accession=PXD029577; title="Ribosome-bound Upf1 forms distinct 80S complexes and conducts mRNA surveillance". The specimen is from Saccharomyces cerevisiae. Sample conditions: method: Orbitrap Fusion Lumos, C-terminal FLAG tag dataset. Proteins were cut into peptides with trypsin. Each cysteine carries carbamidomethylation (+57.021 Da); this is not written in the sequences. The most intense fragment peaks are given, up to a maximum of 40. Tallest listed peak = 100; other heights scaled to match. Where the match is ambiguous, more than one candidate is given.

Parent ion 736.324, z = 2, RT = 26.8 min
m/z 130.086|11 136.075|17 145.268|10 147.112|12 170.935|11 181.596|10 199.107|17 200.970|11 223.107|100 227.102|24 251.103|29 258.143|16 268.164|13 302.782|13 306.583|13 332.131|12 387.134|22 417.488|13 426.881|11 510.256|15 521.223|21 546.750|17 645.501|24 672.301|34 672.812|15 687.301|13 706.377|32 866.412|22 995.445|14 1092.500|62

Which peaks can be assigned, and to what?
147.112 [y_1], 510.256 [y_4], 706.377 [y_6], 866.412 [y_7], 995.445 [y_8], 1092.500 [y_9], 546.750 [y_9^2], 251.103 [b_2], 130.086 [y_1-17], 258.143 [y_2-18], 223.107 [a_2], 199.107 [internal-EP-28], 227.102 [internal-EP], 268.164 [internal-PVA], 387.134 [internal-PEC], 136.075 [Imm-Y]

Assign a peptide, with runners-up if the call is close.
1. SYEPECPVAYEK [99%]